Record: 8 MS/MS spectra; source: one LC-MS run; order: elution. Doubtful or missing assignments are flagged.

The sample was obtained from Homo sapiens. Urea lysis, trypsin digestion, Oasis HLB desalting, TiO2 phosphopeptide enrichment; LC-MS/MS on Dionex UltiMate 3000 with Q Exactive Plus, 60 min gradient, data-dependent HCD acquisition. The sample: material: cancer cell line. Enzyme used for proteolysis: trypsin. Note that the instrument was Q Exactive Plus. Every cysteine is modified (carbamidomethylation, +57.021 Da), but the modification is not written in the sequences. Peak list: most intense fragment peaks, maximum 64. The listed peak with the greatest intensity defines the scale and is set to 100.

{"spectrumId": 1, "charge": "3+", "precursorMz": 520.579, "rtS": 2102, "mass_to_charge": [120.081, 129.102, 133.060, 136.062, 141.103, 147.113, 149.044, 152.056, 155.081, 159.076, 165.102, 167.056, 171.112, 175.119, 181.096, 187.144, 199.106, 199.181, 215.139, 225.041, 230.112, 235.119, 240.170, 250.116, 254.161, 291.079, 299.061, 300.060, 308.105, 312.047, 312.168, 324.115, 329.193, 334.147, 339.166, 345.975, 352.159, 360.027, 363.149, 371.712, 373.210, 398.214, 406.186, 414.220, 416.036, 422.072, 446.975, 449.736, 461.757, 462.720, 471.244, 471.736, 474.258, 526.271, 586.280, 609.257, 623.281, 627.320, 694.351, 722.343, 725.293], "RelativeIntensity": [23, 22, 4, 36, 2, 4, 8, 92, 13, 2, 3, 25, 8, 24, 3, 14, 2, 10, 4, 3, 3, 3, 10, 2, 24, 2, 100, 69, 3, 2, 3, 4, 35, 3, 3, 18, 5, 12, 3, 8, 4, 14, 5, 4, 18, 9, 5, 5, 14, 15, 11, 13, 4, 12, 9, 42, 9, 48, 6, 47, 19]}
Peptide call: VDHGAEIITQS[+79.9663]PGR (very high, 98%)
Ions assigned: y6-H3PO4 at 627.320, b7 at 722.343, b6 at 609.257, y3 at 329.193, y1 at 175.119, y6 at 725.293, y4-H3PO4 at 398.214, y5-H3PO4 at 526.271, a7 at 694.351, b3 at 352.159, y6^2 at 363.149, y3^2 at 165.102, y3-NH3 at 312.168, b3-H2O at 334.147

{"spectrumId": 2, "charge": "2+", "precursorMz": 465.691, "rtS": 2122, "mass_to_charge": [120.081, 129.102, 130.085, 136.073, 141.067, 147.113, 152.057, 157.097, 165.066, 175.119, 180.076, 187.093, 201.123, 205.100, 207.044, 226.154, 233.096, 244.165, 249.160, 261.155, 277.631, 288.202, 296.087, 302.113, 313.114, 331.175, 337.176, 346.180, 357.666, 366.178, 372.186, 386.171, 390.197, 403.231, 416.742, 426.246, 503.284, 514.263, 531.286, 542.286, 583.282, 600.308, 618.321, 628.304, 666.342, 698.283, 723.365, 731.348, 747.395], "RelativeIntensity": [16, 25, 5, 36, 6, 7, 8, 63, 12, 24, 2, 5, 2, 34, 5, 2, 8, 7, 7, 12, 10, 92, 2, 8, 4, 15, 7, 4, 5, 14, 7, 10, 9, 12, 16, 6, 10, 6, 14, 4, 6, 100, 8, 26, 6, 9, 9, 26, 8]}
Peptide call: TMS[+79.9663]QDLR (very high, 99%)
Ions assigned: y5-H3PO4 at 600.308, y2 at 288.202, a2 at 205.100, y6-H3PO4 at 731.348, y1 at 175.119, y4 at 531.286, y6-H3PO4^2 at 366.178, y3 at 403.231, y5 at 698.283, b2 at 233.096, b3-H3PO4 at 302.113, y4-NH3 at 514.263

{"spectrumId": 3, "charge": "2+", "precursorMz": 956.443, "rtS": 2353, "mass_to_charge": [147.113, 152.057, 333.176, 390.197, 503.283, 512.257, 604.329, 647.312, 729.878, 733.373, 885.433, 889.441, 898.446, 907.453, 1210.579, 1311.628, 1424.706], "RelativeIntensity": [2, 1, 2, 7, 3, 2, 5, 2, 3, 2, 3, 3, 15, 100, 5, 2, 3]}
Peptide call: ASQS[+79.9663]RPNSSALETLGGEK (low, 45%); or AS[+79.9663]QSRPNSSALETLGGEK (low, 40%)
Ions assigned for the first candidate: precursor-H3PO4^2 at 907.453, y4 at 390.197, b12-H3PO4 at 1210.579, y6 at 604.329, b14-H3PO4 at 1424.706, y5 at 503.283, y14^2 at 729.878, y3 at 333.176, y1 at 147.113, y7 at 733.373, b13-H3PO4 at 1311.628, b5-H3PO4 at 512.257

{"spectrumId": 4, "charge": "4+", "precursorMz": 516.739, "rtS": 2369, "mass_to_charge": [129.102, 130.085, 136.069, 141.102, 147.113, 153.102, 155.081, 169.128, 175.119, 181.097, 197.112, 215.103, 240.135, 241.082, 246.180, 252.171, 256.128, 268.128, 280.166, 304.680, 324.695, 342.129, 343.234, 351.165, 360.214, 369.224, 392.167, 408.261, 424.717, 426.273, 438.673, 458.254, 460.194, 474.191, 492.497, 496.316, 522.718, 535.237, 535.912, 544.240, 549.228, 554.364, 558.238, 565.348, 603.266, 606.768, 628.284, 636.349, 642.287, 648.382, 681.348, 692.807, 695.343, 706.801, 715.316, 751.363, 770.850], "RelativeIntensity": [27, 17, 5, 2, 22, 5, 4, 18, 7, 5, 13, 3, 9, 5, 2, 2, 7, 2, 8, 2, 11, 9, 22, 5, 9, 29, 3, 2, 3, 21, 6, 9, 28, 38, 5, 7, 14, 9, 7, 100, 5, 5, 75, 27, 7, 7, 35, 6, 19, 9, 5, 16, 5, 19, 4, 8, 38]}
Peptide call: S[+79.9663]ETAPAAPAAPAPAEKT[+79.9663]PVK (moderate, 70%); or SET[+79.9663]APAAPAAPAPAEKT[+79.9663]PVK (very low, 20%)
Ions assigned for the first candidate: b16^2 at 770.850, y1-H2O at 129.102, y1 at 147.113, y3 at 343.234, y4-H3PO4 at 426.273, y1-NH3 at 130.085, y5-H3PO4 at 554.364, y2 at 246.180

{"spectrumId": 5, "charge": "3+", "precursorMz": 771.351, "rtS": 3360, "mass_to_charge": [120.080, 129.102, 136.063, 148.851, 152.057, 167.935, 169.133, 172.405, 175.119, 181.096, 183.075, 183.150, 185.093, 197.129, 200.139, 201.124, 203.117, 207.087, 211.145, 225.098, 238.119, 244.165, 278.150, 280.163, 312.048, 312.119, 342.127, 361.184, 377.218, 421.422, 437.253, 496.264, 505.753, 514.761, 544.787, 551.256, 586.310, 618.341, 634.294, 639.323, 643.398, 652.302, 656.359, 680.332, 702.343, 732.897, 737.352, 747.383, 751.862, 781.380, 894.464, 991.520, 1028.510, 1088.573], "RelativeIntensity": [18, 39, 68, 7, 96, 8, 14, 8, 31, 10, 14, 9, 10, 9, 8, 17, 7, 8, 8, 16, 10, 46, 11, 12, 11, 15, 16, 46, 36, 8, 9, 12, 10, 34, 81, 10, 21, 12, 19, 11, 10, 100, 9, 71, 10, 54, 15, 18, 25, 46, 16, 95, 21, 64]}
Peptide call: HSSGSLT[+79.9663]PPVT[+79.9663]PPITPSSSFR (low, 60%); or HSSGS[+79.9663]LTPPVT[+79.9663]PPITPSSSFR (very low, 15%); or HSS[+79.9663]GSLTPPVT[+79.9663]PPITPSSSFR (very low, 10%)
Ions assigned for the first candidate: b7-H3PO4 at 652.302, y9 at 991.520, y10^2 at 544.787, y6 at 680.332, y10 at 1088.573, y14-H3PO4^2 at 732.897, y7 at 781.380, y1 at 175.119, y11-H3PO4^2 at 586.310, immonium F at 120.080, SL internal at 201.124, b2 at 225.098, y8 at 894.464, PV-CO internal at 169.133, y9^2 at 496.264, b6-H2O at 551.256, PS internal at 185.093, PV internal at 197.129, PI-CO internal at 183.150, b2-H2O at 207.087, PI internal at 211.145

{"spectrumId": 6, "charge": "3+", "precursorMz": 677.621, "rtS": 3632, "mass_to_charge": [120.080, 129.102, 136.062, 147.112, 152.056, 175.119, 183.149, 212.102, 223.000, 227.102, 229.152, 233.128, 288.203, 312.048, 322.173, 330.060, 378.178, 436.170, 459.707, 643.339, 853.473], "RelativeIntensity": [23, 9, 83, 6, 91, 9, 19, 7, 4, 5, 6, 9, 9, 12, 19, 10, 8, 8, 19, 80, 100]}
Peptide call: PNPS[+79.9663]STSS[+79.9663]PYPLPEEIR (very low, 20%); or PNPSSTS[+79.9663]S[+79.9663]PYPLPEEIR (very low, 15%); or PNPSS[+79.9663]TSS[+79.9663]PYPLPEEIR (very low, 15%); or PNPSSTSS[+79.9663]PY[+79.9663]PLPEEIR (very low, 10%)
Ions assigned for the first candidate: y7 at 853.473, y5 at 643.339, y5^2 at 322.173, y2 at 288.203, y1 at 175.119, b4-H3PO4 at 378.178, b2 at 212.102, PE internal at 227.102

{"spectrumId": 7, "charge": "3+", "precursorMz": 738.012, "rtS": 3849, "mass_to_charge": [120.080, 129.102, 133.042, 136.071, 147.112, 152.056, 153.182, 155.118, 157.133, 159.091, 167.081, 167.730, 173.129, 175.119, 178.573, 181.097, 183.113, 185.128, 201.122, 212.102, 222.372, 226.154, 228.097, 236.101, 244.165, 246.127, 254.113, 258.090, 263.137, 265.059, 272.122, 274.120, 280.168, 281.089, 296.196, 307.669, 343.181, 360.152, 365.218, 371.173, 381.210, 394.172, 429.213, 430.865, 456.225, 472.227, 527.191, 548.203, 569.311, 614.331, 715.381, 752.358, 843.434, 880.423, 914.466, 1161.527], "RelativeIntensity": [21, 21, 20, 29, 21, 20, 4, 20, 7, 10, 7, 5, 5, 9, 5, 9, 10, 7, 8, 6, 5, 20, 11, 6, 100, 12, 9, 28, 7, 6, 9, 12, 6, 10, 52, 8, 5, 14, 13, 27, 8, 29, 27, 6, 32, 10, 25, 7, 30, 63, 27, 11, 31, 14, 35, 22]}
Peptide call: S[+79.9663]LLCLPSSISCAQTPCIPK (very high, 99%)
Ions assigned: y2 at 244.165, y5 at 614.331, b3-H3PO4 at 296.196, y8 at 914.466, b4-H3PO4 at 456.225, y7 at 843.434, b5-H3PO4 at 569.311, b3 at 394.172, PC internal at 258.090, CLP internal at 371.173, y6 at 715.381, y10 at 1161.527, y1 at 147.112, y1-H2O at 129.102, y2-H2O at 226.154, immonium C(cam) at 133.042, LC-CO internal at 246.127, LC internal at 274.120, b2 at 281.089, b2-H3PO4 at 183.113, PSS-H2O internal at 254.113, PSS internal at 272.122, y5^2 at 307.669, SI internal at 201.122, SI-CO internal at 173.129

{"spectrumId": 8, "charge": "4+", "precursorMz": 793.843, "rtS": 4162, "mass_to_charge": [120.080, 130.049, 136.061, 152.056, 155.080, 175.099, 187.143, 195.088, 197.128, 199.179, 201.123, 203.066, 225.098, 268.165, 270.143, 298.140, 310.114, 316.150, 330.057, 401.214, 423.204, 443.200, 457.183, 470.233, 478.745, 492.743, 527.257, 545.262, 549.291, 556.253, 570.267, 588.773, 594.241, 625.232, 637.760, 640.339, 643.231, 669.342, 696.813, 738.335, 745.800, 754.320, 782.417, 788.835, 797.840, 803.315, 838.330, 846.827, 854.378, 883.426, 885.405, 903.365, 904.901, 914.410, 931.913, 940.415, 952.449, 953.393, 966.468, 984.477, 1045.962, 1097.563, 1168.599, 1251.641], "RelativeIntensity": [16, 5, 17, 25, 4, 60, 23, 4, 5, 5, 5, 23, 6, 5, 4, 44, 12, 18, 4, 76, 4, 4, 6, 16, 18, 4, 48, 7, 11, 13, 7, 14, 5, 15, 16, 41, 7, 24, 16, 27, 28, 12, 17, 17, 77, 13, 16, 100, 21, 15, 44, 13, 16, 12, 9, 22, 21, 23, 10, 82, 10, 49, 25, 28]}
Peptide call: DSLLDGHFVLATLSDTDSHS[+79.9663]QDLGS[+79.9663]PER (high, 95%)
Ions assigned: y15-H3PO4^2 at 846.827, b9 at 984.477, y3 at 401.214, b10 at 1097.563, y5-H3PO4 at 527.257, b3-H2O at 298.140, b8 at 885.405, y6-H3PO4 at 640.339, y13-H3PO4^2 at 745.800, b12-H2O at 1251.641, b7 at 738.335, b11 at 1168.599, b2 at 203.066, b3 at 316.150, immonium F at 120.080, y11-H3PO4^2 at 637.760, y4-H3PO4 at 470.233, y5 at 625.232, y8-H3PO4 at 883.426, y16-H3PO4^2 at 903.365, y14-H3PO4^2 at 803.315, DGH internal at 310.114, b10^2 at 549.291, y19-H3PO4^2 at 1045.962, b9-H2O at 966.468, y10^2 at 643.231, DGHF internal at 457.183, SH internal at 225.098, SL internal at 201.123, y10-H3PO4^2 at 594.241, b9^2 at 492.743, GH internal at 195.088